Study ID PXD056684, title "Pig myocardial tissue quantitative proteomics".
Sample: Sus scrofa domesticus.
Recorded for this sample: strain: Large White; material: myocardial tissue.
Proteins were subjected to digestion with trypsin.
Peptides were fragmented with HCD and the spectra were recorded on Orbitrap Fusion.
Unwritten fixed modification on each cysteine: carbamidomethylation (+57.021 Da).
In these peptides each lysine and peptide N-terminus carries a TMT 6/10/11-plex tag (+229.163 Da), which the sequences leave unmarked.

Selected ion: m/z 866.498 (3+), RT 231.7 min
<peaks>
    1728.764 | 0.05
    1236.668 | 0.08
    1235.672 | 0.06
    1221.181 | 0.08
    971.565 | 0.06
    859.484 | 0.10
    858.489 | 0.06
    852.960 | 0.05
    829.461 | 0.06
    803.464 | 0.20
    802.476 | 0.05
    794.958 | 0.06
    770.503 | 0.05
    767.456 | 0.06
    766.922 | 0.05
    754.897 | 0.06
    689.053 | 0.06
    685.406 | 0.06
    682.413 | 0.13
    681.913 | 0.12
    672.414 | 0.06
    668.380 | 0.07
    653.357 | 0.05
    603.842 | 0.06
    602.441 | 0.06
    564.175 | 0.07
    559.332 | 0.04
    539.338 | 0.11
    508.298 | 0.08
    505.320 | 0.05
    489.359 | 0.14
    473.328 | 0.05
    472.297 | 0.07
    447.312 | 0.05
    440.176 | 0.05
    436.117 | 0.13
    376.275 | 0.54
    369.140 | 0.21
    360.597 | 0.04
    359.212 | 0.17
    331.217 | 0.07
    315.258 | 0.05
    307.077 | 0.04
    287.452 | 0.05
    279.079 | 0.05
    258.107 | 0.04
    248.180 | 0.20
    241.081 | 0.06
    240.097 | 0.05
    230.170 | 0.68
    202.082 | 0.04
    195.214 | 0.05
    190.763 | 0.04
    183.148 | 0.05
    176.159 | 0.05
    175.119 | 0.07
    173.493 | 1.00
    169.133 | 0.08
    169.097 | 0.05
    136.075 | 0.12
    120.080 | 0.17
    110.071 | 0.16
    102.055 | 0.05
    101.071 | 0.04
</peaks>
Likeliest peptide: EISLWFKPEELVEYK
P(correct): 0.99
Modified residues: only the fixed ones | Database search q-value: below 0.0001 | Precursor neutral mass: 2596.472 Da | Residues the ladder does not order: F6-K7, P8-E9
Peak annotations: 376.275: y1, 539.338: y2, 668.380: y3, 767.456: y4, 1235.672: y8, 359.212: b1, 472.297: b2, 559.332: b3, 672.414: b4, 858.489: b5, 681.913: b7++, 794.958: b9++, 859.484: b10++, 331.217: a1, 102.055: E immonium, 120.080: F immonium, 136.075: Y immonium, 230.170: whole tag, 682.413: b7++ isotope, 1236.668: y8 isotope